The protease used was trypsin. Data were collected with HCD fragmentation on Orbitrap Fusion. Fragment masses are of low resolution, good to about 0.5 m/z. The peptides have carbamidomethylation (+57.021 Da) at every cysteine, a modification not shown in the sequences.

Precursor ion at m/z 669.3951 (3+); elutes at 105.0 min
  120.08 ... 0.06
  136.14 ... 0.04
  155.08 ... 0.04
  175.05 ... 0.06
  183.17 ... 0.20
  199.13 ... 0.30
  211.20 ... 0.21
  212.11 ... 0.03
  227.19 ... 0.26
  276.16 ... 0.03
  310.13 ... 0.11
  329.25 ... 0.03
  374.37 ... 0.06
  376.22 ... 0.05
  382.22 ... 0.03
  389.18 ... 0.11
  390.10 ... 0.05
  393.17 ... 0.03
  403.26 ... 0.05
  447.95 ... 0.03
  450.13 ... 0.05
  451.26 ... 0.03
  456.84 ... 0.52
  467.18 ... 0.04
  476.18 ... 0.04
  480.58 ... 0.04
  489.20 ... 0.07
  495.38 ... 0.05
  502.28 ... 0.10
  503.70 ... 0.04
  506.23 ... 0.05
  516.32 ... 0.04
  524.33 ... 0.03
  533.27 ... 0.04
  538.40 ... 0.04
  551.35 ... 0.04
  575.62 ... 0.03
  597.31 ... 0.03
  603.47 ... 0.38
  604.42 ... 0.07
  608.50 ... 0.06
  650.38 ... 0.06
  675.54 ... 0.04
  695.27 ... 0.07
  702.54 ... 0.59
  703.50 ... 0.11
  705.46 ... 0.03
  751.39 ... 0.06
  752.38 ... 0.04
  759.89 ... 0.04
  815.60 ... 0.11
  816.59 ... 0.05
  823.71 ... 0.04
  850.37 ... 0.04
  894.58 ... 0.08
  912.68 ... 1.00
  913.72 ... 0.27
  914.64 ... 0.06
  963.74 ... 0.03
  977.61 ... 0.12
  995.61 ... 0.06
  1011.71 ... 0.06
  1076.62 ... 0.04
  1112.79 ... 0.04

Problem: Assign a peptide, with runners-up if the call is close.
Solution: LLFAYSQATVPLVTIITR
How sure: 99%
Alternatives: -

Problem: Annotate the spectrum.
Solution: 120.08: imm(F); 136.14: imm(Y); 199.13: a2+; 227.19: b2+; 276.16: y2+; 374.37: b3+; 389.18: y3+; 456.84: y8++; 502.28: y4+; 603.47: y5+; 604.42: y5+ 13C; 608.50: b5+; 702.54: y6+; 703.50: y6+ 13C; 815.60: y7+; 816.59: y7+ 13C; 894.58: b8+; 912.68: y8+; 913.72: y8+ 13C; 977.61: b9-H2O+; 995.61: b9+; 1011.71: y9+; 1076.62: b10-H2O+; 1112.79: y10+